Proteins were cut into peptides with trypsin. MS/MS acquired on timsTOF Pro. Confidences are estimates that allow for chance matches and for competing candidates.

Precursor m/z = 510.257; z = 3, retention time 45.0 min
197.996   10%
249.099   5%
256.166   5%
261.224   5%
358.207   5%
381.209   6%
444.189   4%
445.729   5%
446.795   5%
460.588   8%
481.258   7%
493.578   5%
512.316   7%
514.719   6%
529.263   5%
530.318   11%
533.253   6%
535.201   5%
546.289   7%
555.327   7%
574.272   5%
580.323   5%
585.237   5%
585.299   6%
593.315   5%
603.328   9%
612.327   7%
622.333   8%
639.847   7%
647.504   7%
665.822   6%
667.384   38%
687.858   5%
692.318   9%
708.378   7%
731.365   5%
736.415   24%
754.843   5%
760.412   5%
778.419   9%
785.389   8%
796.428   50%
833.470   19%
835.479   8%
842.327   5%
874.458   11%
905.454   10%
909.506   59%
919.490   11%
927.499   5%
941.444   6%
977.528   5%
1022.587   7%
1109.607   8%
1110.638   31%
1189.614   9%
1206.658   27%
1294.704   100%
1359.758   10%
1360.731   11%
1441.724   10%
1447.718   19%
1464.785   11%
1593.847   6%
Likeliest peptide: SM[+15.9949]ANSLIEHELIR 99%
Formula: C64H109N19O22S | Calculated monoisotopic mass: 1527.7715 Da | Intensity explained: 47% | Cleavages seen: 9 of 12 | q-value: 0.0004 | Stretches of unproven order: E10-R13
Ions assigned: 1294.704 is y11, 909.506 is y7, 796.428 is y6, 667.384 is y5, 1206.658 is y10-NH3, 530.318 is y4, 1441.724 is y12, 778.419 is y6-H2O, 603.328 is y10-H2O 2+, 1109.607 is y9, 1022.587 is y8, 512.316 is y4-H2O, 612.327 is y10 2+, 555.327 is y9 2+